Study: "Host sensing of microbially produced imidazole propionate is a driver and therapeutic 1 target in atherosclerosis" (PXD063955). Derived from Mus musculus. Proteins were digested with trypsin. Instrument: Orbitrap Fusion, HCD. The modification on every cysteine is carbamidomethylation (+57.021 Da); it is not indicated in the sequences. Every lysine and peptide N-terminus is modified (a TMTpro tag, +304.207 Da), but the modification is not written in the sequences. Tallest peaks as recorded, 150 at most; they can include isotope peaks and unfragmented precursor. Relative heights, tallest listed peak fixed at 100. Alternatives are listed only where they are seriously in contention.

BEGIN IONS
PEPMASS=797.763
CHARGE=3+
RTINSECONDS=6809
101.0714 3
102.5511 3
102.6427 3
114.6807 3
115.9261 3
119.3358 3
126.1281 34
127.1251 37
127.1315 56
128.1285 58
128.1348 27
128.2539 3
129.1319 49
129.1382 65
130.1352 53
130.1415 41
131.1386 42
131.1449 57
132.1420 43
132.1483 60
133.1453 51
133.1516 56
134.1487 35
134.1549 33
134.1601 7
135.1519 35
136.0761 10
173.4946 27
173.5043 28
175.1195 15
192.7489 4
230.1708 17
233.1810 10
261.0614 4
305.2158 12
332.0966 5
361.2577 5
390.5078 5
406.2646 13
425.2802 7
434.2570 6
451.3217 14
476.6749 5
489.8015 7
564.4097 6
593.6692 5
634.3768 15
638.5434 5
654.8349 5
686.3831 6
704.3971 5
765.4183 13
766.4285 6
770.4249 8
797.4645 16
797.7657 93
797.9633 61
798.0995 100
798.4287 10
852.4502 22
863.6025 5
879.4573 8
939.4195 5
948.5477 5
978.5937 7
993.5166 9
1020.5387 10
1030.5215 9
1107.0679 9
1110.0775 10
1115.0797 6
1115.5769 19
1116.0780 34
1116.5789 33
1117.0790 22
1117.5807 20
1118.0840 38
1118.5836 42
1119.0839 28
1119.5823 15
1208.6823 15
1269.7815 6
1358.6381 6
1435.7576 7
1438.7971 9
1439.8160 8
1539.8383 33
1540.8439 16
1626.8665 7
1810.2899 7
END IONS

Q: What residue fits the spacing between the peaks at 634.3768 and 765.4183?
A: Measured gap 131.0415 versus residue mass 131.0405: a match to methionine (M).

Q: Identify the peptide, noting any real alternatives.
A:
1. TVEMSPAYTEEELKR: 99%

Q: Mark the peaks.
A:
reporter 126.13
reporter 127.13
reporter 127.13
reporter 128.13
reporter 128.13
reporter 129.13
reporter 129.14
reporter 130.14
reporter 130.14
reporter 131.14
reporter 131.14
reporter 132.14
reporter 132.15
reporter 133.15
reporter 133.15
reporter 134.15
reporter 134.15
reporter 134.16
reporter 135.15
imm. Y 136.08
y1 175.12
cleaved tag 305.22
b1 406.26
y4++ 425.28
y5++ 489.80
b3 634.38
y8++ 686.38
b4 765.42
b4 isotope 766.43
y10++ 770.42
parent+++ 797.77
parent+++ isotope 798.10
parent+++ 2nd isotope 798.43
b5 852.45
y12++ 879.46
y5 978.59
y14++ 993.52
b7 1020.54
y7 1208.68
y10 1539.84
y10 isotope 1540.84
y11 1626.87

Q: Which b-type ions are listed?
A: b1, b3, b4, b5 and b7.

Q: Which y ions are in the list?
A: y1, y4, y5, y7, y8, y10, y11, y12 and y14.

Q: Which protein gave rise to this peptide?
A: Nucleobindin-1 (Nucb1, Q02819), residues 334 to 348.